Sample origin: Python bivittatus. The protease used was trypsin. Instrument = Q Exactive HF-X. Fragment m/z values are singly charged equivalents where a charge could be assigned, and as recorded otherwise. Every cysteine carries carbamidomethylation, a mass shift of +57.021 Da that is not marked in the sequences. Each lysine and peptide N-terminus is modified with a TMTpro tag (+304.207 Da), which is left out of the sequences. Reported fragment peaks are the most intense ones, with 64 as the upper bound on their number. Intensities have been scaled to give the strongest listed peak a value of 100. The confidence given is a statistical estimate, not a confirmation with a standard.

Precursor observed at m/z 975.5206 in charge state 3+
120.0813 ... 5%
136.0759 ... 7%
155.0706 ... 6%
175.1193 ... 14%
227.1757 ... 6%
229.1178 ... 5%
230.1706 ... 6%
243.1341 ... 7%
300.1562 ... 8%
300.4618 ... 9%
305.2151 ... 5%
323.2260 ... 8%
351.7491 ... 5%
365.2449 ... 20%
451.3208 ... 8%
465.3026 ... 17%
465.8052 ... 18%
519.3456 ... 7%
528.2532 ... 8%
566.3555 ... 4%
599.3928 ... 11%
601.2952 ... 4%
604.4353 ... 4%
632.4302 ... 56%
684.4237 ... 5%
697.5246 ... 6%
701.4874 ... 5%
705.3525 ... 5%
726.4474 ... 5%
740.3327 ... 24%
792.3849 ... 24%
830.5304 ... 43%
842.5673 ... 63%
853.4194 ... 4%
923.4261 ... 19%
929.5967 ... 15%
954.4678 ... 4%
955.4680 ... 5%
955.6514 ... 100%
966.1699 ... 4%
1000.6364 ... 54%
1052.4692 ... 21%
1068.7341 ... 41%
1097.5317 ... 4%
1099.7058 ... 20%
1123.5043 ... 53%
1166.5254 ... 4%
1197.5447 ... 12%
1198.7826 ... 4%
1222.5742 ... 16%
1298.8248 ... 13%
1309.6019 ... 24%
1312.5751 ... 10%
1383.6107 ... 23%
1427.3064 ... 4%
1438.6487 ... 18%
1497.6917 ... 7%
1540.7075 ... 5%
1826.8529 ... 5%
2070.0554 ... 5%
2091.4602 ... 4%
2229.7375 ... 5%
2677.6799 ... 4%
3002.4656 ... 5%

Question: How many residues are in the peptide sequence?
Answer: It has 24 residues.

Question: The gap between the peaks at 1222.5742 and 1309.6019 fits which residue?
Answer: The step is 87.0277; serine (S) has residue mass 87.0320 and matches it.

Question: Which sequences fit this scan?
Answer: TLLPLLLETSTESVAEMSSNSLER (99%)

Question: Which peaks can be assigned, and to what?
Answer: {"y1+": 175.1193, "internal LL": 227.1757, "internal LE": 243.1341, "internal VAE": 300.1562, "intact tag": 305.2151, "b2+": 519.3456, "internal PLLLE": 566.3555, "y5-NH3+": 601.2952, "a3+": 604.4353, "b3+": 632.4302, "y6+": 705.3525, "y7+": 792.3849, "b5+": 842.5673, "y8+": 923.4261, "b6+": 955.6514, "y9+": 1052.4692, "b7+": 1068.7341, "y10+": 1123.5043, "y11+": 1222.5742, "b9+": 1298.8248, "y12+": 1309.6019, "y13+": 1438.6487}

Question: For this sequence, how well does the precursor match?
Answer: Theoretical m/z = 975.5201, thus error = +0.5 ppm.

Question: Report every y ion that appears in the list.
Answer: y1, y6, y7, y8, y9, y10, y11, y12 and y13.

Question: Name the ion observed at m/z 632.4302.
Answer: The signal at m/z 632.4302 corresponds to b3+, namely the first 3 residues (TLL), charge 1+.